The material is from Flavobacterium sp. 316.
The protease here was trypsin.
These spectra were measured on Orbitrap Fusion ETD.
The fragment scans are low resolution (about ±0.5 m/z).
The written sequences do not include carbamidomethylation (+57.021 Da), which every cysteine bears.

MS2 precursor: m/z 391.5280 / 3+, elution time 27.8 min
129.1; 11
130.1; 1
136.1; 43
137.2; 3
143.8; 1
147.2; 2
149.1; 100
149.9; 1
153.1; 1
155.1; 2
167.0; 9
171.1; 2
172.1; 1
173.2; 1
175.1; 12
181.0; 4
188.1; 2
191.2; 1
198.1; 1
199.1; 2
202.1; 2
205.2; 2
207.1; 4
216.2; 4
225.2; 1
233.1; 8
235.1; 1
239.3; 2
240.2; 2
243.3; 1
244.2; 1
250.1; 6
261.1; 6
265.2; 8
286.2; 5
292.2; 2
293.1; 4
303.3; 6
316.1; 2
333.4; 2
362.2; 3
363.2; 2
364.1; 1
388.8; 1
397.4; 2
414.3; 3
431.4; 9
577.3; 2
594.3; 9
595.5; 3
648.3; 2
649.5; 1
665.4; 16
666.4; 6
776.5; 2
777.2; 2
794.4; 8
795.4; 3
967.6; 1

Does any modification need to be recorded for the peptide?
No, nothing to report.

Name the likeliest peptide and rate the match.
* TNYEAYQKR (high)

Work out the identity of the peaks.
136.1 imm. Y, 665.4 y5, 175.1 y1, 431.4 y3, 594.3 y4, 794.4 y6, 303.3 y2, 666.4 y5 iso1, 286.2 y2-NH3, 216.2 b2, 795.4 y6 iso1, 414.3 y3-NH3, 362.2 b3-NH3, 595.5 y4 iso1, 188.1 a2, 333.4 y5++, 577.3 y4-NH3

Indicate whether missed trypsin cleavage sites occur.
The chain stayed uncut after K8, which makes 1.